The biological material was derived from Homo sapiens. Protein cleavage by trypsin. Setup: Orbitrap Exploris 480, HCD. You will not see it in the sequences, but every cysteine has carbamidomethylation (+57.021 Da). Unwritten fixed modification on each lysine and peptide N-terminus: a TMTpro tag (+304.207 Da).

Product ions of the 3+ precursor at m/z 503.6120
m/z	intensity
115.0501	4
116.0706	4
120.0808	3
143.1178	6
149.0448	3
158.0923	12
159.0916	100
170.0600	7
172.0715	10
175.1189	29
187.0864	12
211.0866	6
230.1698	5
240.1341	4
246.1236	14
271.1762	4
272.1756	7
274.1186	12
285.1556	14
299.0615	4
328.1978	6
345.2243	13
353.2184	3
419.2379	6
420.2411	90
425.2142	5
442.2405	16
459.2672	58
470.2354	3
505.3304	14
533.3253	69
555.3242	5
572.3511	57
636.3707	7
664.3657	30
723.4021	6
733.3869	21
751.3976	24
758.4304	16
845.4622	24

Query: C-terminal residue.
Arginine (R)

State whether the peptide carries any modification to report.
No modification to report.

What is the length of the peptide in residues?
Peptide length = 10 residues.

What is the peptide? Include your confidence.
DLMSWINGIR
Assignment confidence: 99%

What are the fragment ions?
158.0923 is y1-17, 159.0916 is imm(W), 172.0715 is NG internal, 175.1189 is y1, 246.1236 is SW-28 internal, 271.1762 is y2-17, 274.1186 is SW internal, 285.1556 is ING internal, 328.1978 is y3-17, 345.2243 is y3, 420.2411 is b1, 442.2405 is y4-17, 459.2672 is y4, 505.3304 is a2, 533.3253 is b2, 555.3242 is y5-17, 572.3511 is y5, 636.3707 is a3, 664.3657 is b3, 723.4021 is a4, 733.3869 is b4-18, 751.3976 is b4, 758.4304 is y6, 845.4622 is y7

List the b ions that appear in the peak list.
b1, b2, b3 and b4.

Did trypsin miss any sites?
None were missed.

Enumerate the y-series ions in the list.
y1, y3, y4, y5, y6 and y7.

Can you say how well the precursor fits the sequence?
The theoretical value, m/z 503.6120, yields a relative error of 0.0 ppm.